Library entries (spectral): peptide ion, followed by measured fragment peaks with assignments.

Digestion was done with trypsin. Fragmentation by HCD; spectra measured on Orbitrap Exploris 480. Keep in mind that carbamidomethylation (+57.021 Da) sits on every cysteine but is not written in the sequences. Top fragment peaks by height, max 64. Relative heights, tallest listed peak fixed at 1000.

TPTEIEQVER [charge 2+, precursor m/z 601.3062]
<mz>101.071</mz><i>237</i> (imm. Q); <mz>102.055</mz><i>178</i> (imm. E); <mz>110.071</mz><i>108</i>; <mz>115.087</mz><i>105</i>; <mz>120.081</mz><i>603</i>;
<mz>129.102</mz><i>233</i>; <mz>136.076</mz><i>189</i>; <mz>143.082</mz><i>151</i>; <mz>147.113</mz><i>175</i>; <mz>159.092</mz><i>171</i>;
<mz>161.092</mz><i>283</i>; <mz>166.053</mz><i>138</i>; <mz>171.113</mz><i>383</i> (a2); <mz>173.092</mz><i>76</i>; <mz>175.119</mz><i>266</i> (y1);
<mz>185.165</mz><i>479</i>; <mz>199.108</mz><i>239</i> (b2); <mz>199.180</mz><i>100</i>; <mz>201.087</mz><i>96</i>; <mz>201.123</mz><i>740</i>;
<mz>213.087</mz><i>101</i>; <mz>213.160</mz><i>342</i>; <mz>226.119</mz><i>87</i>; <mz>229.118</mz><i>493</i>; <mz>231.098</mz><i>98</i>;
<mz>237.123</mz><i>105</i>; <mz>244.108</mz><i>93</i>; <mz>249.123</mz><i>130</i>; <mz>265.118</mz><i>76</i>; <mz>277.119</mz><i>85</i>;
<mz>286.138</mz><i>132</i>; <mz>289.188</mz><i>111</i>; <mz>300.156</mz><i>84</i> (b3); <mz>323.135</mz><i>92</i>; <mz>341.143</mz><i>111</i>;
<mz>390.209</mz><i>97</i>; <mz>418.229</mz><i>83</i>; <mz>429.199</mz><i>106</i> (b4); <mz>460.251</mz><i>83</i>; <mz>461.246</mz><i>193</i>;
<mz>489.267</mz><i>89</i>; <mz>500.198</mz><i>107</i>; <mz>531.289</mz><i>117</i> (y4); <mz>550.783</mz><i>301</i> (y9²⁺); <mz>569.328</mz><i>165</i>;
<mz>592.800</mz><i>159</i> (p-NH3²⁺); <mz>660.331</mz><i>320</i> (y5); <mz>661.390</mz><i>98</i>; <mz>690.355</mz><i>82</i>; <mz>714.342</mz><i>82</i>;
<mz>732.353</mz><i>428</i>; <mz>745.385</mz><i>97</i>; <mz>773.415</mz><i>334</i> (y6); <mz>858.351</mz><i>122</i>; <mz>874.425</mz><i>89</i>;
<mz>876.364</mz><i>396</i>; <mz>902.458</mz><i>270</i> (y7); <mz>918.432</mz><i>117</i>; <mz>924.490</mz><i>82</i>; <mz>973.498</mz><i>80</i>;
<mz>975.453</mz><i>1000</i>; <mz>989.453</mz><i>398</i>; <mz>1003.506</mz><i>430</i> (y8); <mz>1104.497</mz><i>219</i>
Certainty: 99%

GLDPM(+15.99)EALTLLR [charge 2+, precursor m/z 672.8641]
<mz>102.055</mz><i>92</i> (imm. E); <mz>110.071</mz><i>38</i>; <mz>115.075</mz><i>33</i>; <mz>120.081</mz><i>121</i>; <mz>123.080</mz><i>53</i>;
<mz>129.102</mz><i>83</i>; <mz>136.076</mz><i>84</i>; <mz>143.118</mz><i>166</i> (a2); <mz>147.113</mz><i>46</i>; <mz>153.102</mz><i>33</i> (b2-H2O);
<mz>157.133</mz><i>110</i>; <mz>171.113</mz><i>144</i> (b2); <mz>175.119</mz><i>115</i> (y1); <mz>181.061</mz><i>36</i>; <mz>185.092</mz><i>67</i>;
<mz>185.128</mz><i>86</i>; <mz>185.165</mz><i>33</i>; <mz>199.071</mz><i>72</i>; <mz>201.123</mz><i>36</i>; <mz>207.113</mz><i>35</i>;
<mz>209.055</mz><i>34</i>; <mz>213.087</mz><i>270</i>; <mz>226.082</mz><i>124</i>; <mz>244.093</mz><i>99</i>; <mz>245.095</mz><i>111</i>;
<mz>284.196</mz><i>67</i>; <mz>286.140</mz><i>63</i> (b3); <mz>298.211</mz><i>33</i>; <mz>318.182</mz><i>47</i>; <mz>322.187</mz><i>117</i>;
<mz>326.171</mz><i>171</i> (int. LDP); <mz>355.234</mz><i>96</i>; <mz>369.250</mz><i>49</i>; <mz>374.138</mz><i>51</i> (int. PM(+15.99)E); <mz>401.286</mz><i>42</i> (y3);
<mz>411.260</mz><i>35</i>; <mz>438.162</mz><i>108</i>; <mz>439.143</mz><i>45</i>; <mz>439.255</mz><i>71</i>; <mz>445.175</mz><i>33</i> (int. PM(+15.99)EA);
<mz>451.231</mz><i>77</i>; <mz>481.771</mz><i>38</i> (y8²⁺); <mz>498.297</mz><i>151</i> (y9-CH4SO²⁺); <mz>502.335</mz><i>101</i> (y4); <mz>521.291</mz><i>59</i> (y9-H2O²⁺);
<mz>530.297</mz><i>1000</i> (y9²⁺); <mz>551.246</mz><i>43</i>; <mz>551.320</mz><i>151</i>; <mz>564.314</mz><i>249</i>; <mz>587.810</mz><i>47</i> (y10²⁺);
<mz>615.418</mz><i>130</i> (y5); <mz>663.383</mz><i>438</i>; <mz>686.456</mz><i>175</i> (y6); <mz>776.467</mz><i>362</i>; <mz>815.499</mz><i>259</i> (y7);
<mz>821.397</mz><i>36</i>; <mz>889.551</mz><i>186</i>; <mz>898.536</mz><i>44</i> (y8-CH4SO); <mz>962.534</mz><i>101</i> (y8); <mz>995.588</mz><i>121</i> (y9-CH4SO);
<mz>1004.578</mz><i>154</i>; <mz>1059.587</mz><i>148</i> (y9); <mz>1101.630</mz><i>376</i>; <mz>1174.605</mz><i>37</i> (y10)
Certainty: 99%

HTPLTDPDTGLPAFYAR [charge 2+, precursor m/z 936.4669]
<mz>101.071</mz><i>62</i>; <mz>109.065</mz><i>52</i>; <mz>110.071</mz><i>435</i> (imm. H); <mz>120.081</mz><i>103</i> (imm. F); <mz>123.080</mz><i>70</i>;
<mz>129.102</mz><i>124</i>; <mz>130.065</mz><i>64</i>; <mz>136.076</mz><i>118</i> (imm. Y); <mz>147.113</mz><i>105</i>; <mz>159.092</mz><i>176</i>;
<mz>166.098</mz><i>92</i>; <mz>169.086</mz><i>58</i>; <mz>169.096</mz><i>52</i> (int. PA); <mz>175.119</mz><i>145</i> (y1); <mz>183.149</mz><i>98</i> (int. PL-CO);
<mz>185.128</mz><i>48</i>; <mz>185.165</mz><i>107</i>; <mz>194.092</mz><i>55</i>; <mz>195.088</mz><i>184</i>; <mz>201.123</mz><i>63</i>;
<mz>211.119</mz><i>143</i> (a2); <mz>211.144</mz><i>80</i> (int. PL); <mz>213.160</mz><i>85</i>; <mz>235.107</mz><i>58</i> (int. YA); <mz>239.114</mz><i>1000</i> (b2);
<mz>244.165</mz><i>55</i>; <mz>274.187</mz><i>64</i>; <mz>312.191</mz><i>55</i> (int. TPL); <mz>400.198</mz><i>76</i>; <mz>427.219</mz><i>171</i> (int. PLTD);
<mz>640.677</mz><i>49</i>; <mz>647.315</mz><i>134</i> (b6-H2O); <mz>665.325</mz><i>149</i> (b6); <mz>676.339</mz><i>47</i>; <mz>703.337</mz><i>98</i> (y13-H2O²⁺);
<mz>724.380</mz><i>150</i> (y6); <mz>767.861</mz><i>84</i>; <mz>798.414</mz><i>47</i>; <mz>805.417</mz><i>68</i>; <mz>816.881</mz><i>96</i>;
<mz>817.414</mz><i>238</i> (y15²⁺); <mz>844.427</mz><i>54</i>; <mz>867.941</mz><i>62</i> (y16²⁺); <mz>868.443</mz><i>73</i> (y16²⁺ iso1); <mz>872.482</mz><i>51</i>;
<mz>881.973</mz><i>75</i>; <mz>894.483</mz><i>55</i> (y8); <mz>914.460</mz><i>50</i>; <mz>918.442</mz><i>65</i>; <mz>919.464</mz><i>70</i>;
<mz>927.460</mz><i>565</i> (p-H2O²⁺); <mz>959.027</mz><i>76</i>; <mz>977.433</mz><i>48</i>; <mz>995.531</mz><i>150</i> (y9); <mz>1044.521</mz><i>48</i>;
<mz>1101.061</mz><i>63</i>; <mz>1124.498</mz><i>51</i>; <mz>1207.611</mz><i>742</i> (y11); <mz>1260.614</mz><i>50</i>; <mz>1322.637</mz><i>92</i> (y12);
<mz>1373.694</mz><i>59</i>; <mz>1423.691</mz><i>108</i> (y13); <mz>1633.824</mz><i>393</i> (y15); <mz>1634.826</mz><i>439</i> (y15 iso1)
Certainty: 99%

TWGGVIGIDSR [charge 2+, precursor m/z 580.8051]
<mz>101.071</mz><i>27</i>; <mz>102.055</mz><i>19</i>; <mz>110.071</mz><i>42</i>; <mz>120.081</mz><i>104</i>; <mz>129.066</mz><i>177</i>;
<mz>129.102</mz><i>52</i>; <mz>130.065</mz><i>85</i>; <mz>132.081</mz><i>109</i>; <mz>136.076</mz><i>57</i>; <mz>143.118</mz><i>21</i>;
<mz>145.097</mz><i>27</i>; <mz>147.113</mz><i>35</i>; <mz>157.133</mz><i>18</i>; <mz>159.091</mz><i>73</i> (imm. W); <mz>173.092</mz><i>18</i>;
<mz>173.128</mz><i>94</i>; <mz>175.119</mz><i>72</i> (y1); <mz>183.149</mz><i>19</i>; <mz>185.165</mz><i>24</i>; <mz>187.086</mz><i>142</i>;
<mz>187.144</mz><i>18</i>; <mz>197.128</mz><i>38</i>; <mz>199.180</mz><i>22</i>; <mz>201.123</mz><i>46</i>; <mz>211.144</mz><i>20</i>;
<mz>213.087</mz><i>20</i>; <mz>214.119</mz><i>20</i> (int. GGV); <mz>215.139</mz><i>95</i>; <mz>228.097</mz><i>26</i>; <mz>242.150</mz><i>21</i>;
<mz>243.133</mz><i>19</i>; <mz>260.139</mz><i>494</i> (a2); <mz>262.151</mz><i>231</i> (y2); <mz>288.134</mz><i>206</i> (b2); <mz>301.130</mz><i>23</i> (int. WGG);
<mz>312.155</mz><i>18</i>; <mz>345.155</mz><i>23</i> (b3); <mz>377.177</mz><i>29</i> (y3); <mz>402.176</mz><i>37</i> (b4); <mz>416.732</mz><i>81</i>;
<mz>456.292</mz><i>58</i>; <mz>473.250</mz><i>42</i> (a5); <mz>483.234</mz><i>30</i> (b5-H2O); <mz>501.245</mz><i>28</i> (b5); <mz>519.318</mz><i>25</i>;
<mz>521.769</mz><i>24</i> (y10-NH3²⁺); <mz>547.283</mz><i>200</i> (y5); <mz>564.350</mz><i>22</i>; <mz>591.288</mz><i>19</i>; <mz>620.383</mz><i>20</i>;
<mz>660.367</mz><i>257</i> (y6); <mz>670.424</mz><i>61</i>; <mz>714.403</mz><i>33</i>; <mz>735.403</mz><i>31</i>; <mz>736.360</mz><i>27</i>;
<mz>745.400</mz><i>23</i>; <mz>759.436</mz><i>49</i> (y7); <mz>816.457</mz><i>120</i> (y8); <mz>827.489</mz><i>33</i>; <mz>832.456</mz><i>65</i>;
<mz>849.447</mz><i>26</i>; <mz>873.479</mz><i>1000</i> (y9); <mz>919.488</mz><i>57</i>; <mz>933.418</mz><i>19</i>
Certainty: 99%